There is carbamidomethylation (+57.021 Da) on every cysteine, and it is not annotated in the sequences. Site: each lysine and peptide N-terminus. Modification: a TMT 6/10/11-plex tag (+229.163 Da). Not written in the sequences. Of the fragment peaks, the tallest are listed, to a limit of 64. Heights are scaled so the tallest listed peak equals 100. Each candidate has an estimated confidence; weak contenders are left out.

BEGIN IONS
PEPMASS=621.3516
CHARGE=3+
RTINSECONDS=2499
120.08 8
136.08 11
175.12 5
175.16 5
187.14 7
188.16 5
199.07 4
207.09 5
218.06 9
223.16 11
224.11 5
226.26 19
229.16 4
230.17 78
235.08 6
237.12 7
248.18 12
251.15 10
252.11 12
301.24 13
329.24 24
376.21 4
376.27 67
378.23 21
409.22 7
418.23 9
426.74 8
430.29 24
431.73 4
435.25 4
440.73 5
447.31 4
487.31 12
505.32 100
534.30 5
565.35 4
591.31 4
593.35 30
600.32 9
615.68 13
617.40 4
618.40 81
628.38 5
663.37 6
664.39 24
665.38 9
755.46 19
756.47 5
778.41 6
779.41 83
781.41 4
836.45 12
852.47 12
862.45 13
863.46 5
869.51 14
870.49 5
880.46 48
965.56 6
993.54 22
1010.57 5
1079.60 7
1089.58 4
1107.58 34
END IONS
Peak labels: 376.27: y1 +K, 505.32: y2 +E, 618.40: y3 +L, 755.46: y4 +H, 378.23: y4++, 869.51: y5 +N, 435.25: y5++, 329.24: b1 +V, 430.29: b2 +T, 593.35: b3 +Y, 664.39: b4 +A, 779.41: b5 +D, 880.46: b6 +T, 993.54: b7 +L, 1107.58: b8 +N, 487.31: y2-H2O, 852.47: y5-NH3, 426.74: y5-NH3++, 965.56: y6-NH3, 591.31: y8-NH3++, 862.45: b6-H2O, 1089.58: b8-H2O, 301.24: a1, 565.35: a3, 1079.60: a8, 615.68: parent-NH3+++, 223.16: internal-HL-CO, 224.11: internal-NH-CO, 251.15: internal-HL, 252.11: internal-NH, 136.08: imm Y, 230.17: whole tag
Ranking:
1. VTYADTLNHLEK (99%)
Mods: only the fixed ones
Elemental formula: C78[13C]8H138N18[15N]2O25
Bonds covered: 11 of 11
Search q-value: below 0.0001
From protein: NBAS subunit of NRZ tethering complex (NBAS, A2RRP1)
Protein positions: 1949-1960
Organism: Homo sapiens
Neutral mass: 1861.033 Da

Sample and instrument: The sample was taken from Homo sapiens. The sample: strain: SaOS-2; material: osteosarcoma cells; tmt mix: MST4 overexpression and empty vector control, three replicates each. The peptides result from digestion with trypsin. Spectra from Orbitrap Fusion, fragmentation method HCD.